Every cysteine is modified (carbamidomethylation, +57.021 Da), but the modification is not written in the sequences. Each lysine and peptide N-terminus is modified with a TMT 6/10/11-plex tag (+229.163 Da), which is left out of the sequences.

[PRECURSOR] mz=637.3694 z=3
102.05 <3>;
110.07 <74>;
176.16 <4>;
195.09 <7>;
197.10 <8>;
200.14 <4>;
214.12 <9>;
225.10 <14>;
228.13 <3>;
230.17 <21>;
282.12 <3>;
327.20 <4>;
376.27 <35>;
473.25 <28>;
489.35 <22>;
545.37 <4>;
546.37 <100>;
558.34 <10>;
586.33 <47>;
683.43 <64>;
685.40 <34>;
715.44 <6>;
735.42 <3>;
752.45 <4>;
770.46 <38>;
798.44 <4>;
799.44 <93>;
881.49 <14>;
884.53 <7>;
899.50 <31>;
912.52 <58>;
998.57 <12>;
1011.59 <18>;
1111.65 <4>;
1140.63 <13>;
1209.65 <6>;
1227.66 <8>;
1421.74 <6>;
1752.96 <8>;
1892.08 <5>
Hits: not identified
Measured neutral mass: 1909.086 Da

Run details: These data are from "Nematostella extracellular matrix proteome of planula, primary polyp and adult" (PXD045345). Sample organism: Nematostella vectensis. Sample conditions: material: decellularized mesoglea (extracellular matrix). The proteins underwent trypsin digestion. Instrument for these spectra: Q Exactive.